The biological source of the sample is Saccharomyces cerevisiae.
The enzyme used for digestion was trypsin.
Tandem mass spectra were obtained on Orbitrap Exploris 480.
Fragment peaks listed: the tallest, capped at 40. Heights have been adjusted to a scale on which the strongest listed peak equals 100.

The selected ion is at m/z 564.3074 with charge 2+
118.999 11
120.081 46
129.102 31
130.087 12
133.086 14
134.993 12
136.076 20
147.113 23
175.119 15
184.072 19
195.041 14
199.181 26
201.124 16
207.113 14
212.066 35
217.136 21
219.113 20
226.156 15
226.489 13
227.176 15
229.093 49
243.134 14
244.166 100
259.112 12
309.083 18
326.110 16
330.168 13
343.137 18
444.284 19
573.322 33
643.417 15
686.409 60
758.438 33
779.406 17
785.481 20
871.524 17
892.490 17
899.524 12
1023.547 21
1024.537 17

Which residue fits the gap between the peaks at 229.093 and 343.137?
gap=114.044; residue=asparagine (N); residue mass=114.043

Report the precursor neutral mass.
The neutral mass is 1126.600 Da, from (m/z − 1.00728) × 2.

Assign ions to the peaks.
244.166 y2, 686.409 y6, 229.093 b2, 212.066 b2-NH3, 573.322 y5, 129.102 y1-H2O, 147.113 y1, 785.481 y7, 444.284 y4, 343.137 b3, 201.124 int. SL, 326.110 b3-NH3, 226.156 y2-H2O, 243.134 int. LE, 330.168 int. LES, 899.524 y8, 130.087 y1-NH3

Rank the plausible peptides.
NNNVLESLPK
Chance of being right: 0.99
Runners-up: none

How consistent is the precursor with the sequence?
The computed m/z is 564.3064; the error is therefore +1.8 ppm.

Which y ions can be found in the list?
y1, y2, y4, y5, y6, y7 and y8.

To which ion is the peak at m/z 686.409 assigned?
For m/z 686.409, the assignment is y6: the last 6 residues (LESLPK), charge 1+.